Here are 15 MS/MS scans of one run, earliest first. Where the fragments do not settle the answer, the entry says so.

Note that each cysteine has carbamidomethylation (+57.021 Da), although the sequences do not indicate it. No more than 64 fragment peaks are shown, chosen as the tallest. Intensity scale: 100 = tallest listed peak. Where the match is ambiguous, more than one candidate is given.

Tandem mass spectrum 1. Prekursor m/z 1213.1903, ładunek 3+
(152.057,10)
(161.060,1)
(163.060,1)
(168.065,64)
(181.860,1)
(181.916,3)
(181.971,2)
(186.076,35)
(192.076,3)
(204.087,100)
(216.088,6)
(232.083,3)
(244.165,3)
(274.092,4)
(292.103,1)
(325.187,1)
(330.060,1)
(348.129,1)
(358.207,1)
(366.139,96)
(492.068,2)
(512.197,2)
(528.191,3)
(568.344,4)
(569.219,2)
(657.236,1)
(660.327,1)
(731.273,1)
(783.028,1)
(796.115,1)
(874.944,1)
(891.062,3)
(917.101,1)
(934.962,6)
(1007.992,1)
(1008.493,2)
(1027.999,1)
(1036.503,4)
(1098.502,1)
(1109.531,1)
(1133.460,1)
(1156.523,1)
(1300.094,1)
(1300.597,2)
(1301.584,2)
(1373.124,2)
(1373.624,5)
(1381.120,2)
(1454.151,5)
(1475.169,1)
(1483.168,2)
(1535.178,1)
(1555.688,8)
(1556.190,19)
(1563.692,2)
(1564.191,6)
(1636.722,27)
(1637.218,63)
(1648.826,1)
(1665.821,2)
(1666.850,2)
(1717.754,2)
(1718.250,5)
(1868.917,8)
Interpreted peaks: 244.165 y2 +PK, 358.207 y3 +N, 568.344 y5 +PI, 1098.502 b10, 168.065 oxonium HexNAc-2H2O, 186.076 oxonium HexNAc-H2O, 204.087 oxonium HexNAc, 366.139 oxonium HexHexNAc, 512.197 oxonium HexHexNAcFuc, 528.191 oxonium Hex2HexNAc, 934.962 Y1^2, 1007.992 Y1+Fuc^2, 1036.503 Y2^2, 1109.531 Y2+Fuc^2, 1665.821 Y0, 1868.917 Y1, 325.187 int(PIN), 1008.493 Y1+Fuc^2 isotope
Best hit: VTGLNCTTNHPINPK, glycosylated (about 1972 Da of glycan, composition uncertain), 90%

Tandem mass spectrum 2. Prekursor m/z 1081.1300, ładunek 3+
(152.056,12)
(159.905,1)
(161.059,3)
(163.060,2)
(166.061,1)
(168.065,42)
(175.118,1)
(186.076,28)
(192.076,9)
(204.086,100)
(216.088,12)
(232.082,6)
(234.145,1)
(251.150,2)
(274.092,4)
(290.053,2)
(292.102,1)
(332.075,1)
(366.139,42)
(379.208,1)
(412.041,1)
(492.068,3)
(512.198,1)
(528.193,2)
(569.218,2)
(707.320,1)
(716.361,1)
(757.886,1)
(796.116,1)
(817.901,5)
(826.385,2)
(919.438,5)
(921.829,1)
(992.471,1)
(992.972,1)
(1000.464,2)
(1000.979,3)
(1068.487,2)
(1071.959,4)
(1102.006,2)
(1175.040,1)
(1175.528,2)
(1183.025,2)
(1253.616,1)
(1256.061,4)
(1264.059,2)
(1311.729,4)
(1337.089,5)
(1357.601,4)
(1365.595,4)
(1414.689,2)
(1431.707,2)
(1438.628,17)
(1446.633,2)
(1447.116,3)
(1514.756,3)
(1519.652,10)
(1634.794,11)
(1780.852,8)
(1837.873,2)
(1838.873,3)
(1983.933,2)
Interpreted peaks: 175.118 y1 +R, 826.385 y6, 251.150 b2 +IH, 379.208 b3 +Q, 168.065 oxonium HexNAc-2H2O, 186.076 oxonium HexNAc-H2O, 204.086 oxonium HexNAc, 366.139 oxonium HexHexNAc, 512.198 oxonium HexHexNAcFuc, 528.193 oxonium Hex2HexNAc, 716.361 Y0^2, 817.901 Y1^2, 919.438 Y2^2, 992.471 Y2+Fuc^2, 1000.464 Y3^2, 1431.707 Y0, 1634.794 Y1, 1780.852 Y1+Fuc, 1837.873 Y2, 1983.933 Y2+Fuc, 992.972 Y2+Fuc^2 isotope, 1838.873 Y2 isotope
Best hit: IHQNITYQVCR with an N-glycan of about 1810 Da, composition not settled, 90%

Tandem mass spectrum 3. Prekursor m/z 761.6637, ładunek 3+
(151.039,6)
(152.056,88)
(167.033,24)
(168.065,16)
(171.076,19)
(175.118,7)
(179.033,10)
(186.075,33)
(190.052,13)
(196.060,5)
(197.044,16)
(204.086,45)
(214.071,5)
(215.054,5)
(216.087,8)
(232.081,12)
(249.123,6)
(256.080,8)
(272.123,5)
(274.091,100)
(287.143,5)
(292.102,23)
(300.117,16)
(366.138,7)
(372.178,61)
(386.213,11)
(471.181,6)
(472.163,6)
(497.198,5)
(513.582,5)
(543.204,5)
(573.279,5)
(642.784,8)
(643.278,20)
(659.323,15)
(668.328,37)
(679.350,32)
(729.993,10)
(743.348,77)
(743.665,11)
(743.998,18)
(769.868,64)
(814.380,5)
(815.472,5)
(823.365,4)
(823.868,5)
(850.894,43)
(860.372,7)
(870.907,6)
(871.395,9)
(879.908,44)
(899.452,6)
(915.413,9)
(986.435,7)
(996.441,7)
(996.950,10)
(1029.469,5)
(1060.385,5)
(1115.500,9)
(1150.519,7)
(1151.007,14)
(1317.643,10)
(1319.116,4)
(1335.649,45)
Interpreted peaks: none
Best hit: unassigned

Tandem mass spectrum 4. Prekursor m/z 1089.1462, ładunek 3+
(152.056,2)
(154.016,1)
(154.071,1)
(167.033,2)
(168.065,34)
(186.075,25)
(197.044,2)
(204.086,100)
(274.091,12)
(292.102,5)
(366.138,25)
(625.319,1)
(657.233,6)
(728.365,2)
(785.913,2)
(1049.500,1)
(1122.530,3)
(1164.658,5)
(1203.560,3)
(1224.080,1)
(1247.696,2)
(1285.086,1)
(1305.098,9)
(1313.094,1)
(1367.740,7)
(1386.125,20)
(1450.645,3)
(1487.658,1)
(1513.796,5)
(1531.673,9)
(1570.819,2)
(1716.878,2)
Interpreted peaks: none
Best hit: no confident match

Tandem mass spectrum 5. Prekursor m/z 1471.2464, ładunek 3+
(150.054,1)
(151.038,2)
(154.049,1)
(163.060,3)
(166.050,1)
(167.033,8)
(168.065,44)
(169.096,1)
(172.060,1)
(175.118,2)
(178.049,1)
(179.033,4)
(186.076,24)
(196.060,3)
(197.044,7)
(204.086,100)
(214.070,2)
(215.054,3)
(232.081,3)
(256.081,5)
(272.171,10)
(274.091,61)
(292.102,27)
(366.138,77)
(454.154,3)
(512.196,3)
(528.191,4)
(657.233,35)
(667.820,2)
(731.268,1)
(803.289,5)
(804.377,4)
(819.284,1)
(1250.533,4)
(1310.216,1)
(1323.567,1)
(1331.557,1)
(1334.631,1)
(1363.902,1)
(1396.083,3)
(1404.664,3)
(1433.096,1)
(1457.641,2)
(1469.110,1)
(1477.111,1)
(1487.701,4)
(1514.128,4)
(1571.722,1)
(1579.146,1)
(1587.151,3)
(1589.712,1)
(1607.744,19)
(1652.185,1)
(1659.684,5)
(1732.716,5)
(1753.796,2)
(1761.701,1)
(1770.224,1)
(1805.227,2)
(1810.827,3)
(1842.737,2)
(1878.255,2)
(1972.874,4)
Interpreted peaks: none
Best hit: no confident match

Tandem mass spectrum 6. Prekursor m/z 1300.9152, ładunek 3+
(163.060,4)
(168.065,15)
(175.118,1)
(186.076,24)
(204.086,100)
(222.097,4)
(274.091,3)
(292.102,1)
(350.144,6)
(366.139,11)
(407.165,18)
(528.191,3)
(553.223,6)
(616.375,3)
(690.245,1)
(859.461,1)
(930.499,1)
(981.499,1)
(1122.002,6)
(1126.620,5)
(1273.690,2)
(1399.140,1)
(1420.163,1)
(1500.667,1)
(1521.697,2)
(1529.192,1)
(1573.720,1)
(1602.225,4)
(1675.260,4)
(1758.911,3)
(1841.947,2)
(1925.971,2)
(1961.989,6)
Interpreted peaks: 175.118 y1 +R, 616.375 y5, 859.461 y8 +GAD, 930.499 y9 +A, 1126.620 y11 +PV, 1273.690 y12 +F, 168.065 oxonium HexNAc-2H2O, 186.076 oxonium HexNAc-H2O, 204.086 oxonium HexNAc, 274.091 oxonium NeuAc-H2O, 292.102 oxonium NeuAc, 366.139 oxonium HexHexNAc, 528.191 oxonium Hex2HexNAc, 981.499 Y1^2, 1758.911 Y0, 1961.989 Y1
Best hit: NGSGAVFPVAGADVQTLR with an N-glycan of about 2142 Da, composition not settled, 90%

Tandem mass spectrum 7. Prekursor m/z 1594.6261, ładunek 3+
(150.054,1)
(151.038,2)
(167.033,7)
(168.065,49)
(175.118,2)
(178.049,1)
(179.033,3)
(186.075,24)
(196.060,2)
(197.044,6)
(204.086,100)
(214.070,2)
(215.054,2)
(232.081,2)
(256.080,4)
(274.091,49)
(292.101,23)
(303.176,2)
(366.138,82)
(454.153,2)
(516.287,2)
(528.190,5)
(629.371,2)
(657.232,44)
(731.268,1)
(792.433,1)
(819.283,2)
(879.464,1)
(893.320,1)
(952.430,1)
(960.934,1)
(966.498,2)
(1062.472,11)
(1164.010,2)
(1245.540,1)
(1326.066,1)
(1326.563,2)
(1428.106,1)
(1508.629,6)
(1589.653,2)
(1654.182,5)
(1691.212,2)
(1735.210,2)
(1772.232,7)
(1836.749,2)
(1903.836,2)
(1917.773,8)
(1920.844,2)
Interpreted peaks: 175.118 y1 +R, 303.176 y2 +Q, 516.287 y4 +NV, 629.371 y5 +L, 792.433 y6 +Y, 879.464 y7 +S, 966.498 y8 +S, 168.065 oxonium HexNAc-2H2O, 186.075 oxonium HexNAc-H2O, 204.086 oxonium HexNAc, 274.091 oxonium NeuAc-H2O, 292.101 oxonium NeuAc, 366.138 oxonium HexHexNAc, 528.190 oxonium Hex2HexNAc, 657.232 oxonium HexHexNAcNeuAc, 960.934 Y0^2, 1062.472 Y1^2, 1164.010 Y2^2, 1326.066 Y4^2, 1920.844 Y0, 1326.563 Y4^2 isotope
Best hit: QNQCFYNSSYLNVQR with an N-glycan of composition HexNAc5Hex6NeuAc3 (+2861.000 Da); the site is not settled, 90%

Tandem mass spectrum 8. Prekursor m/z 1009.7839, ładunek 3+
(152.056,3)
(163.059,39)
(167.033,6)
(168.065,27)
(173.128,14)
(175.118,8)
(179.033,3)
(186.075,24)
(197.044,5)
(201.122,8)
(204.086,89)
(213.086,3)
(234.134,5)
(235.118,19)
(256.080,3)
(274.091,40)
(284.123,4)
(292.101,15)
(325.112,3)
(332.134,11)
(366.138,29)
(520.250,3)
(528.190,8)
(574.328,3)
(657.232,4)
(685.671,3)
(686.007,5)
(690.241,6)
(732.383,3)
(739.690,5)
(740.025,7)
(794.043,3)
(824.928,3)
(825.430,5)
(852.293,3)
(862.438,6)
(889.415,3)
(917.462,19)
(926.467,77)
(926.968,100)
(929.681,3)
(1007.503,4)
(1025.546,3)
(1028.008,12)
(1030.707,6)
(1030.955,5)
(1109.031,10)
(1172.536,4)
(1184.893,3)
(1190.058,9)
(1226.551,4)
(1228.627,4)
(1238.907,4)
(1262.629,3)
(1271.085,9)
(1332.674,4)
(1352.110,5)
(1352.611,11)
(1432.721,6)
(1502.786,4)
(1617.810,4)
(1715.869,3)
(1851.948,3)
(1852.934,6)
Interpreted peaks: 175.118 y1 +R, 574.328 y5, 235.118 b2 +HP, 520.250 b5 +DAV, 332.134 b3-H2O, 168.065 oxonium HexNAc-2H2O, 186.075 oxonium HexNAc-H2O, 204.086 oxonium HexNAc, 366.138 oxonium HexHexNAc, 528.190 oxonium Hex2HexNAc, 685.671 Y2^3, 739.690 Y3^3, 824.928 Y0^2, 926.467 Y1^2, 1028.008 Y2^2, 1109.031 Y3^2, 1190.058 Y4^2, 1271.085 Y5^2, 1851.948 Y1, 213.086 int(PD), 284.123 int(PDA), 686.007 Y2^3 isotope, 740.025 Y3^3 isotope, 825.430 Y0^2 isotope, 926.968 Y1^2 isotope
Best hit: HPDAVAWANLTNAIR with an N-glycan of about 1378 Da, composition not settled, 90%

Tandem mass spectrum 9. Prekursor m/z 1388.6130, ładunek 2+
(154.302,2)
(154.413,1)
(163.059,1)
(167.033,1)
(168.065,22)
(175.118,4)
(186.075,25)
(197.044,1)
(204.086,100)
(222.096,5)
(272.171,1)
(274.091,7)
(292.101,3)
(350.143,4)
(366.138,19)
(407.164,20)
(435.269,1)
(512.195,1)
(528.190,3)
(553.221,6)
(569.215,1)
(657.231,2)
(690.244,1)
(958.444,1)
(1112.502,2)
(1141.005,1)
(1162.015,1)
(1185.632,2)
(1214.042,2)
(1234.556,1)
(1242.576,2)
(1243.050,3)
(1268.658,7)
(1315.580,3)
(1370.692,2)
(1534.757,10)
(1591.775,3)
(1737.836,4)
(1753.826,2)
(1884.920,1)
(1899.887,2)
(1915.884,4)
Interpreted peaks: 175.118 y1 +R, 435.269 y3 +LF, 168.065 oxonium HexNAc-2H2O, 186.075 oxonium HexNAc-H2O, 204.086 oxonium HexNAc, 366.138 oxonium HexHexNAc, 512.195 oxonium HexHexNAcFuc, 528.190 oxonium Hex2HexNAc, 958.444 Y4^2, 1185.632 Y0, 1534.757 Y1+Fuc, 1591.775 Y2, 1737.836 Y2+Fuc, 1753.826 Y3, 1915.884 Y4
Best hit: SYNVTSVLFR plus an N-glycan near 1591 Da; its composition is open, 90%

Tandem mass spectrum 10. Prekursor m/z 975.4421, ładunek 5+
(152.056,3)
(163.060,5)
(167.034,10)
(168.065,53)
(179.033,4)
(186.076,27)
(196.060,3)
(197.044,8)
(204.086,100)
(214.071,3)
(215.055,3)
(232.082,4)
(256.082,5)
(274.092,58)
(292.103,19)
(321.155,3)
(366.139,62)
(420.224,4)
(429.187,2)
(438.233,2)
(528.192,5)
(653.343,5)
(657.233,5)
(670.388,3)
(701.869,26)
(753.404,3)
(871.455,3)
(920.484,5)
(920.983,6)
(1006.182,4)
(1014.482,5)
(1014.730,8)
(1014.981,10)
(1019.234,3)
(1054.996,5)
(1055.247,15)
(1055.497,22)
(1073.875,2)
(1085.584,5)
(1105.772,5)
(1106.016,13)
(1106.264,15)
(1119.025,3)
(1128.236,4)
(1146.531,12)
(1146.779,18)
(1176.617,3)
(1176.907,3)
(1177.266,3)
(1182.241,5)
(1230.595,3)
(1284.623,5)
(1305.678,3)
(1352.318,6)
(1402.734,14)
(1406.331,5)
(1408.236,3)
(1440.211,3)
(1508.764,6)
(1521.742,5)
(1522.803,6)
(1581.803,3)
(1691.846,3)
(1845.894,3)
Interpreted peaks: none
Best hit: unassigned

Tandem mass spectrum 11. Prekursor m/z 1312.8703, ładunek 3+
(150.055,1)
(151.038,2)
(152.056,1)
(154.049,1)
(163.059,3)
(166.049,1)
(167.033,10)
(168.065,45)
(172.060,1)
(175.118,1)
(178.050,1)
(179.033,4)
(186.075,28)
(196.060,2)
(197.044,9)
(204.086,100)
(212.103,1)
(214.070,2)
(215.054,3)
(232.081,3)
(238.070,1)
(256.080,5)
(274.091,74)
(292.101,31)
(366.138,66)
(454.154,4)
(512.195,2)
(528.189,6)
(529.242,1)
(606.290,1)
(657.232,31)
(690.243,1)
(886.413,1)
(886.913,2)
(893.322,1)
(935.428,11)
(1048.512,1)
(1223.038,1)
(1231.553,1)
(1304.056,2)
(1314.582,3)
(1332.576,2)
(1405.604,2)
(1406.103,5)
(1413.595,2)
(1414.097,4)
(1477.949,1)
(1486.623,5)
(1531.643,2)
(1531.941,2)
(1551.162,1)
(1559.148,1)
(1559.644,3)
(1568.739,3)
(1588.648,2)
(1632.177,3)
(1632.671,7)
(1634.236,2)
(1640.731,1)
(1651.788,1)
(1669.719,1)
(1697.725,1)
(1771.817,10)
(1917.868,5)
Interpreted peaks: 606.290 y5, 935.428 y8 +PTM, 1048.512 y9 +L, 1405.604 b13-NH3, 168.065 oxonium HexNAc-2H2O, 186.075 oxonium HexNAc-H2O, 204.086 oxonium HexNAc, 274.091 oxonium NeuAc-H2O, 292.101 oxonium NeuAc, 366.138 oxonium HexHexNAc, 512.195 oxonium HexHexNAcFuc, 528.189 oxonium Hex2HexNAc, 657.232 oxonium HexHexNAcNeuAc, 886.413 Y1^2, 1568.739 Y0, 1771.817 Y1, 1917.868 Y1+Fuc, 529.242 int(PTMAQ), 886.913 Y1^2 isotope
Best hit: AFNSTLPTMAQMEK plus an N-glycan near 2368 Da; its composition is open, 90%

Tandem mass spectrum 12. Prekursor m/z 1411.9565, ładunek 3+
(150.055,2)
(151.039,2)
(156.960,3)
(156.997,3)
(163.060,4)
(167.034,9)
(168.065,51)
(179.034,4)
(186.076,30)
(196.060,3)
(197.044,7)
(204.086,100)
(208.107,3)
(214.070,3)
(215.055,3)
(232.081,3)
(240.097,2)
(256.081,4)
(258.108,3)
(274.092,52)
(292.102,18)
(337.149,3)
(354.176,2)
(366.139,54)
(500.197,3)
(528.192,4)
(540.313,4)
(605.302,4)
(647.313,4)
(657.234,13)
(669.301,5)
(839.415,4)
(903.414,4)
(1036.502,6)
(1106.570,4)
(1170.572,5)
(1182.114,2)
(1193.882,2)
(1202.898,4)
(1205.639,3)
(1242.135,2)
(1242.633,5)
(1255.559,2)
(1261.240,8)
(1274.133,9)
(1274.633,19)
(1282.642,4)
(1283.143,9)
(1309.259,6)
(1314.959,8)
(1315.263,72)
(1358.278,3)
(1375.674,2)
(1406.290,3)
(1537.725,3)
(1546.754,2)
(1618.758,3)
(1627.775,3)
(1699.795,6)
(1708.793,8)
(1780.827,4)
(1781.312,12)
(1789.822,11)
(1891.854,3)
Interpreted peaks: none
Best hit: no peptide assigned

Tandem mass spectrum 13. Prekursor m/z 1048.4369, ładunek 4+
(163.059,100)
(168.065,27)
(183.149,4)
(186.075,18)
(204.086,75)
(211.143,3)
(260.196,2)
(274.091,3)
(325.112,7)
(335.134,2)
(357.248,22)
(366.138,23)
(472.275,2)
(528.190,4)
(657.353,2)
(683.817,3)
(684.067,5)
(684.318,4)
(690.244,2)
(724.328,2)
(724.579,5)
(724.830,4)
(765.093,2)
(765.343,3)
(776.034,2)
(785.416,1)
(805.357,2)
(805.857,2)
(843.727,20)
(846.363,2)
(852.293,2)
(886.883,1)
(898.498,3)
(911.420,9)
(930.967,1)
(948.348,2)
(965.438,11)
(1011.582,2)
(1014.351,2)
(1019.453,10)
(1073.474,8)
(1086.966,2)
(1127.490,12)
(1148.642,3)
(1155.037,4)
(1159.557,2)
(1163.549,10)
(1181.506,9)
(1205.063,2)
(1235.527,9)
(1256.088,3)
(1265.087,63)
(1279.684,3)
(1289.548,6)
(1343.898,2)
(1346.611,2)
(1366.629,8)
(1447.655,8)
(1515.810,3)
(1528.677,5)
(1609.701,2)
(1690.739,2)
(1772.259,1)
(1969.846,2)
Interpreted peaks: 260.196 y2 +LK, 357.248 y3 +P, 472.275 y4 +D, 657.353 y6 +NA, 785.416 y7 +Q, 898.498 y8 +L, 1011.582 y9 +L, 1148.642 y10 +H, 1279.684 y11 +M, 1515.810 y13 +HV, 930.967 y16^2 +TED, 335.134 b3 +YGN, 948.348 b8, 1969.846 b17, 168.065 oxonium HexNAc-2H2O, 186.075 oxonium HexNAc-H2O, 204.086 oxonium HexNAc, 366.138 oxonium HexHexNAc, 528.190 oxonium Hex2HexNAc, 683.817 Y2^4, 724.328 Y3^4, 776.034 Y0^3, 805.357 Y5^4, 843.727 Y1^3, 911.420 Y2^3, 965.438 Y3^3, 1019.453 Y4^3, 1073.474 Y5^3, 1163.549 Y0^2, 1265.087 Y1^2, 1366.629 Y2^2, 1447.655 Y3^2, 1528.677 Y4^2, 1609.701 Y5^2, 183.149 int(PL-CO), 211.143 int(PL), 684.067 Y2^4 isotope, 684.318 Y2^4 2nd isotope, 724.579 Y3^4 isotope, 724.830 Y3^4 2nd isotope
Best hit: YGN[Glycan:HexNAc2Hex9]MTEDHVMHLLQNADPLK, 90%
Precursor mass error: -0.9 ppm

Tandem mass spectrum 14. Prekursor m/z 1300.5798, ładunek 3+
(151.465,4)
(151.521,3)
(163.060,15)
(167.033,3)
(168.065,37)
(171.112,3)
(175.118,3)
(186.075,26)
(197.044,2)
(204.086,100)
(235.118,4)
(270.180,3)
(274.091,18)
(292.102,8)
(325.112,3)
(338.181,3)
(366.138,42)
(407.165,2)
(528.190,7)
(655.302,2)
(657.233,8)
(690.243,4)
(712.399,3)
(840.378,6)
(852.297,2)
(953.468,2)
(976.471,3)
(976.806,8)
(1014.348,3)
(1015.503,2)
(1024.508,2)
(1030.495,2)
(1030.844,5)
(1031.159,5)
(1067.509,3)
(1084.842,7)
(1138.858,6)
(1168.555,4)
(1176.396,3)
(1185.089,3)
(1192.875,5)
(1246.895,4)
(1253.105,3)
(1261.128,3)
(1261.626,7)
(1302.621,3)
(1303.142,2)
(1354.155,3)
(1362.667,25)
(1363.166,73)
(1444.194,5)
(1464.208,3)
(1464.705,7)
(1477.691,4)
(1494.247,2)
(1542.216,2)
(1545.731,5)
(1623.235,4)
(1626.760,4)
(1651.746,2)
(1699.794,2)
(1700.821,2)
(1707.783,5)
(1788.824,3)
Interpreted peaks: 175.118 y1 +R, 338.181 y2 +Y, 655.302 y5 +STE, 840.378 y7 +GQ, 953.468 y8 +L, 1067.509 y9 +N, 1168.555 y10 +T, 171.112 b2 +GL, 270.180 b3 +V, 168.065 oxonium HexNAc-2H2O, 186.075 oxonium HexNAc-H2O, 204.086 oxonium HexNAc, 366.138 oxonium HexHexNAc, 528.190 oxonium Hex2HexNAc, 976.471 Y2^3, 1030.495 Y3^3, 1261.128 Y0^2, 1362.667 Y1^2, 1464.208 Y2^2, 235.118 int(PH), 976.806 Y2^3 isotope, 1261.626 Y0^2 isotope, 1363.166 Y1^2 isotope, 1464.705 Y2^2 isotope
Best hit: GLVMNYPHITNLTNLGQSTEYR carrying about 1378 Da of N-glycan of unsettled composition, 90%

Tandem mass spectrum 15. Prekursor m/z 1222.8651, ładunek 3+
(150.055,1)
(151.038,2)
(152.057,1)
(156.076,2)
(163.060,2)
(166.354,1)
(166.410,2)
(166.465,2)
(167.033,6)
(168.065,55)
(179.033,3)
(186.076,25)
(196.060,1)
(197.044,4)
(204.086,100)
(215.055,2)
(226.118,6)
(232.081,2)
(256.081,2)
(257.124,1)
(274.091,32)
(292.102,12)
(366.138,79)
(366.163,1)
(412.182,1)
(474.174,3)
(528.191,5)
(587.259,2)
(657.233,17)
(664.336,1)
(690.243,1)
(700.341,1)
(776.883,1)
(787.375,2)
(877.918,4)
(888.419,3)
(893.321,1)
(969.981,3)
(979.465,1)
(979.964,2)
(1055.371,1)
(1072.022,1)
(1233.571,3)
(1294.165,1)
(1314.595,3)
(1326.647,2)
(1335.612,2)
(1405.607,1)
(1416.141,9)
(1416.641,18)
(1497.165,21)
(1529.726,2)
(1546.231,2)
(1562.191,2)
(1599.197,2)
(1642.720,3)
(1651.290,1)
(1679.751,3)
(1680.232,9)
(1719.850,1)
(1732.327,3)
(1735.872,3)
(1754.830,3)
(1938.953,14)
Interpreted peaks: 156.076 y1 +H, 257.124 y2 +T, 474.174 y4 +GC, 587.259 y5 +L, 700.341 y6 +L, 787.375 y7 +S, 888.419 y8 +T, 1326.647 y12, 168.065 oxonium HexNAc-2H2O, 186.076 oxonium HexNAc-H2O, 204.086 oxonium HexNAc, 366.138 oxonium HexHexNAc, 528.191 oxonium Hex2HexNAc, 969.981 Y1^2, 1233.571 Y4^2, 1314.595 Y5^2, 1735.872 Y0, 1938.953 Y1, 226.118 int(PQ), 664.336 int(PQPQNV)
Best hit: ALPQPQNVTSLLGCTH plus an N-glycan near 1931 Da; its composition is open, 90%

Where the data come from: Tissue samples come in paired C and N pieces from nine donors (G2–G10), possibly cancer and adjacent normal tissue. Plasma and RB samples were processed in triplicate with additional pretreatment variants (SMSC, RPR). Protease used: trypsin. Fragmentation | HCD.